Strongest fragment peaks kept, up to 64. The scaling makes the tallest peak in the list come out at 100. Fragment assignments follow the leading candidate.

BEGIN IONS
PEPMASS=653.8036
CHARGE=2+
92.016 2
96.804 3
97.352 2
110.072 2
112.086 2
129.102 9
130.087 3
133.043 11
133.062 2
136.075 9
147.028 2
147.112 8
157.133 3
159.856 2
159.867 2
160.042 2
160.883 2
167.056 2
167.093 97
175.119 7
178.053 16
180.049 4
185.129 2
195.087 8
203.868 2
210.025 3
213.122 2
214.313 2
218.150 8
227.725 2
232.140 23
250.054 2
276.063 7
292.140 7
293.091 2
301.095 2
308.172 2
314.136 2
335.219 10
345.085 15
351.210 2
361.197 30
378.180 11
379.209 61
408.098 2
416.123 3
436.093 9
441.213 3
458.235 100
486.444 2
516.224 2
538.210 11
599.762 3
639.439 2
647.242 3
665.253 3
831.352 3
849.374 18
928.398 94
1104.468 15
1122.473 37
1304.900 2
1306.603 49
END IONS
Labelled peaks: 175.119 y_1 | 232.140 y_2 | 458.235 y_4 | 831.352 y_7 | 928.398 y_8 | 1122.473 y_9 | 185.129 b_2 | 379.209 b_3 | 849.374 b_7 | 441.213 y_4-NH3 | 1104.468 y_9-H2O | 361.197 b_3-H2O | 157.133 a_2 | 351.210 a_3 | 1306.603 precursor | 292.140 H[Carbamidomethyl]P internal | 308.172 LH[Carbamidomethyl] internal | 110.072 imm H | 112.086 imm R-NH3
Likeliest peptide: ALH[Carbamidomethyl]PEEDPEGR - highly likely
Monoisotopic mass: 1305.5949 Da
Error: -1.8 ppm
Matched intensity: 61%
Backbone bonds with an ion: 6 of 10
Precursor neutral mass: 1305.593 Da
Stretches of unproven order: A1-L2, E5-D7, P8-E9

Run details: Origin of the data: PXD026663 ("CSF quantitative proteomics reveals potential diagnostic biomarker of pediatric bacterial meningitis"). The sample material stems from Homo sapiens. Sample details: material: cerebrospinal fluid. The protein sample was treated with trypsin for digestion. The data come from Q Exactive. Charge deconvolution was applied to those fragments whose charge was readable.